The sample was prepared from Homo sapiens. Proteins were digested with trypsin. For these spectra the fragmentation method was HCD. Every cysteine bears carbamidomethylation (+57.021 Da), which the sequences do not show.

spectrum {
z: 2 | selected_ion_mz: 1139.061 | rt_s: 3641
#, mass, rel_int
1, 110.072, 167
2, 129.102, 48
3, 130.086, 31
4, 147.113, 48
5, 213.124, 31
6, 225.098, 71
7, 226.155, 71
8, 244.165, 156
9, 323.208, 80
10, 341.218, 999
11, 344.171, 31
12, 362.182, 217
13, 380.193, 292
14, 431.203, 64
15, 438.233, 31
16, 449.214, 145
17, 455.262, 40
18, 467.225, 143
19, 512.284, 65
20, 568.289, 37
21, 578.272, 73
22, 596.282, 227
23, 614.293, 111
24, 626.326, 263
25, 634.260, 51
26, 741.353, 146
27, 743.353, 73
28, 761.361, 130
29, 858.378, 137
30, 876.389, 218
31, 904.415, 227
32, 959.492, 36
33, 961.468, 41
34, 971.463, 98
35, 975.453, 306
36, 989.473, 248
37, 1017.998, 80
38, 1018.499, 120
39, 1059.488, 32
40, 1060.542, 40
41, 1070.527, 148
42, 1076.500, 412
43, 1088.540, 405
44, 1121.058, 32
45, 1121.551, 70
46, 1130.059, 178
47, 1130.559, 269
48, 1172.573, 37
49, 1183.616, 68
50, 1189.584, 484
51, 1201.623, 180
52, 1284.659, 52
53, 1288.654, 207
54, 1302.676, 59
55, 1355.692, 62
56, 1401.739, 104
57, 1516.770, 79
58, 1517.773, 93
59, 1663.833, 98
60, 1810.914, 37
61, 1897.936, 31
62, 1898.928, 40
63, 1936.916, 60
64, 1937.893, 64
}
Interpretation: EIHSFFDLVLTAYDNGNPPK [0.99]
Chemical formula: C105H153N25O32 | Calculated monoisotopic mass: 2276.1113 Da | Matched intensity: 93% | Bond coverage: 18 of 19 | Measured neutral mass: 2276.107 Da
Annotated peaks: 147.113 y1; 244.165 y2; 341.218 y3; 455.262 y4; 512.284 y5; 626.326 y6; 741.353 y7; 904.415 y8; 975.453 y9; 1076.500 y10; 1189.584 y11; 1288.654 y12; 1401.739 y13; 1516.770 y14; 1663.833 y15; 1810.914 y16; 1897.936 y17; 1017.998 y18++; 380.193 b3; 467.225 b4; 614.293 b5; 761.361 b6; 876.389 b7; 989.473 b8; 1088.540 b9; 1201.623 b10; 1302.676 b11; 1936.916 b17; 129.102 y1-H2O; 130.086 y1-NH3; 226.155 y2-H2O; 323.208 y3-H2O; 438.233 y4-NH3; 362.182 b3-H2O; 449.214 b4-H2O; 596.282 b5-H2O; 743.353 b6-H2O; 858.378 b7-H2O; 971.463 b8-H2O; 1070.527 b9-H2O; 1183.616 b10-H2O; 1284.659 b11-H2O; 1355.692 b12-H2O; 1060.542 a9; 1130.059 parent-H2O++; 1130.559 parent-NH3++; 225.098 int. HS; 110.072 immonium H; 1018.499 y18++ isotope; 1517.773 y14 isotope; 1898.928 y17 isotope